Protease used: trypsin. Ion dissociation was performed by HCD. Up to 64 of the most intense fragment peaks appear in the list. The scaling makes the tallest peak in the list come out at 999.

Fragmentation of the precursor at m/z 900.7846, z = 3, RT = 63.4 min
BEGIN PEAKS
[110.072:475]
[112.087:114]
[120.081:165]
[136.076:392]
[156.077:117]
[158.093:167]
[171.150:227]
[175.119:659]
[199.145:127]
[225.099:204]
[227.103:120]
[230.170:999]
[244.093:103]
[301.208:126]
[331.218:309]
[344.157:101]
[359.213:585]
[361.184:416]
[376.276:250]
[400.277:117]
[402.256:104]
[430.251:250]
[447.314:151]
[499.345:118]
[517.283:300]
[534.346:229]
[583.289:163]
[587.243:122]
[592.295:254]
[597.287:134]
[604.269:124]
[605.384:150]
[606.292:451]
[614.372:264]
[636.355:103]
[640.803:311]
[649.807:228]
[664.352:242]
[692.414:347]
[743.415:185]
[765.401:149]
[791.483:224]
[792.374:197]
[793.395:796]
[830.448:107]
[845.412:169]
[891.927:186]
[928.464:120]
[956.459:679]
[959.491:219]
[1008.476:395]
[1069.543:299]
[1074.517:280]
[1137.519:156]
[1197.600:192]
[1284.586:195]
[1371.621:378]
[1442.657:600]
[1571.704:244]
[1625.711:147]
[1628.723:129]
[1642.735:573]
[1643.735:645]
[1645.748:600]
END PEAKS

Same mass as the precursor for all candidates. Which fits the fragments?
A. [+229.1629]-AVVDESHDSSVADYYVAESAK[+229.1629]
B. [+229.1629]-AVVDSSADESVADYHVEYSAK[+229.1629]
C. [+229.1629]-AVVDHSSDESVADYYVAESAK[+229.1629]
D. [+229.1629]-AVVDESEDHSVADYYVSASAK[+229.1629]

[+229.1629]-AVVDESEDHSVADYYVSASAK[+229.1629] (D).

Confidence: high
Ion assignments: 376.276 y1 | 447.314 y2 | 534.346 y3 | 605.384 y4 | 692.414 y5 | 791.483 y6 | 301.208 b1 | 400.277 b2 | 499.345 b3 | 614.372 b4 | 743.415 b5 | 830.448 b6 | 959.491 b7 | 1074.517 b8 | 606.292 b9^2 | 649.807 b10^2 | 792.374 b13^2 | 597.287 b9-18^2 | 640.803 b10-18^2 | 110.072 H immonium | 136.076 Y immonium | 230.170 intact tag